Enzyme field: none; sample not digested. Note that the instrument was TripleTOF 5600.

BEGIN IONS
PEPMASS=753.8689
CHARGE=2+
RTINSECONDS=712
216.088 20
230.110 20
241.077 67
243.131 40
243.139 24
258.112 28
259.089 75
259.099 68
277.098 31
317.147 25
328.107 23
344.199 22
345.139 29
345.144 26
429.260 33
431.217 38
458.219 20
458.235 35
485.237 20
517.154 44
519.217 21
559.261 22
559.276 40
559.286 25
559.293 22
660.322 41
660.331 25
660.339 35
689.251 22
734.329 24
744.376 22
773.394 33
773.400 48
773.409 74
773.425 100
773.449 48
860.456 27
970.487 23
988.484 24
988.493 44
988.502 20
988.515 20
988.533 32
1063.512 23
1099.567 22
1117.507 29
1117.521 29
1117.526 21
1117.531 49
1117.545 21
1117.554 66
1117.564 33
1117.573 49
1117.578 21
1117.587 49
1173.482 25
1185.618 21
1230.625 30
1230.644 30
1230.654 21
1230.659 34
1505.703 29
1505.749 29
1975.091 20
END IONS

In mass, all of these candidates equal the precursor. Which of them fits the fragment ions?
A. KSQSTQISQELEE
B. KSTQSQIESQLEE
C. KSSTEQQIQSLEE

A: KSQSTQISQELEE. b and y ions with a match: 12 for A, 7 for B and 4 for C.

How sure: almost certain
Peak labels:
mz,ion
277.098,y2
519.217,y4
734.329,y6
344.199,b3
431.217,b4
660.331,b6
773.409,b7
860.456,b8
988.502,b9
1117.545,b10
559.276,b10²⁺
1230.625,b11
259.089,y2-H2O
970.487,b9-H2O
1099.567,b10-H2O
317.147,internal QST
345.139,internal SQE
458.219,internal ISQE